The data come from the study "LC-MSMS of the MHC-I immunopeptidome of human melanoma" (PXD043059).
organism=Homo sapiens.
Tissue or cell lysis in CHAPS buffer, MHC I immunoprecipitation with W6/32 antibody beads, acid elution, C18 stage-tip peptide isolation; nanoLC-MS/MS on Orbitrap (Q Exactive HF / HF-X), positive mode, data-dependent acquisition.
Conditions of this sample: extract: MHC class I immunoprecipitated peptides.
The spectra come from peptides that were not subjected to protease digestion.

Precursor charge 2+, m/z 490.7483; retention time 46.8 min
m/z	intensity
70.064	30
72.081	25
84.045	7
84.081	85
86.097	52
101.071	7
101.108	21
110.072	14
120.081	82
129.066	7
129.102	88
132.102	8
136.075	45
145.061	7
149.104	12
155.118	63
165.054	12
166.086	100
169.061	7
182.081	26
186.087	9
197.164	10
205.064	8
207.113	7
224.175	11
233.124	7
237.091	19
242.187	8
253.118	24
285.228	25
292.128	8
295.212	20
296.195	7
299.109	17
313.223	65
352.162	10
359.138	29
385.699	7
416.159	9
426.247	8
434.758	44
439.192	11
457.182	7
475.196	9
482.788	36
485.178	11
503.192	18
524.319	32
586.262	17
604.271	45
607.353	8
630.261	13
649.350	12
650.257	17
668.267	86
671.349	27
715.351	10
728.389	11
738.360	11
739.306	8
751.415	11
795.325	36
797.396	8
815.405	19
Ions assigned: 70.064 (immonium P); 84.081 (immonium K-NH3); 86.097 (immonium L/I); 101.108 (a1); 120.081 (immonium F); 145.061 (int. GS); 166.086 (y1); 205.064 (int. GM[Oxidation]); 224.175 (b2-H2O); 242.187 (b2); 253.118 (y2); 285.228 (a3); 292.128 (y3-H2O); 295.212 (b3-H2O); 296.195 (b3-NH3); 313.223 (b3); 359.138 (int. PGGM[Oxidation]); 416.159 (int. PGGM[Oxidation]G); 457.182 (y4); 503.192 (int. PGGM[Oxidation]GS); 524.319 (b6); 604.271 (y7-CH4SO); 607.353 (b7-CH4SO); 650.257 (y7-H2O); 668.267 (y7); 671.349 (b7); 739.306 (y8); 797.396 (b9-H2O); 815.405 (b9)
First choice: KIAPGGM[Oxidation]GSF (99%)
Modifications: oxidation on M7 | Molecular formula: C43H69N11O13S | Explained intensity: 57% | Source protein: Very long chain fatty acid elongase 1 (ELOVL1, Q9BW60) | Protein positions: 157-166 | Measured neutral mass: 979.482 Da | Order not shown by the fragments: K1-I2, P4-G6